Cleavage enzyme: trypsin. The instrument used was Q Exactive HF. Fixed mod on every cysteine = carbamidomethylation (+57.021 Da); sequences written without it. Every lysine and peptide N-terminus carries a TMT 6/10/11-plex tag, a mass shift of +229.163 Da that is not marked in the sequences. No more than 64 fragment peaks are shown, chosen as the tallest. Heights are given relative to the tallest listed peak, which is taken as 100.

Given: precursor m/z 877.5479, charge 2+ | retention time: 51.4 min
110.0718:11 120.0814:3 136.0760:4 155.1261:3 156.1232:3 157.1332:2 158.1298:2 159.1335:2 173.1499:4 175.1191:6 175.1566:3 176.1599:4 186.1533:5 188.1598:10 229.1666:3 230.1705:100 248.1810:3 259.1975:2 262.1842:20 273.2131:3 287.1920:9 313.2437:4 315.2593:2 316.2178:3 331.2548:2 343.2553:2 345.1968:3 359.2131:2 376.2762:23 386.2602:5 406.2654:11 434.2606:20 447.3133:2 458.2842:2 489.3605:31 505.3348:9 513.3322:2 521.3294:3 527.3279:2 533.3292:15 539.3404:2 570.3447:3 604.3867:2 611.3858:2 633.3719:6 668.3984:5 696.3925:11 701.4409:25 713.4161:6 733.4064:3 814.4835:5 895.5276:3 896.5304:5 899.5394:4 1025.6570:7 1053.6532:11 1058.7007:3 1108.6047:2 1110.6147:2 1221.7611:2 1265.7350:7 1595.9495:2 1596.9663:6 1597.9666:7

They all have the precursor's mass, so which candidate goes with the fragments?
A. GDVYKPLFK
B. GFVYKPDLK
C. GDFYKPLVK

B
How many b and y ions does each candidate match? 2 for A, 15 for B and 2 for C.

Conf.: 0.99
Marked peaks: {"y1": 376.28, "y2": 489.36, "y3": 604.39, "y4": 701.44, "y5": 1058.70, "y6": 1221.76, "y6 2+": 611.39, "b1": 287.19, "b2": 434.26, "b3": 533.33, "b4": 696.39, "b5": 1053.65, "b5 2+": 527.33, "b7": 1265.74, "b7 2+": 633.37, "a1": 259.20, "a2": 406.27, "a3": 505.33, "a4": 668.40, "a5": 1025.66, "int(YK)": 521.33, "int(KPD)": 570.34, "int(YKPD)": 733.41, "F immonium": 120.08, "Y immonium": 136.08, "whole tag": 230.17}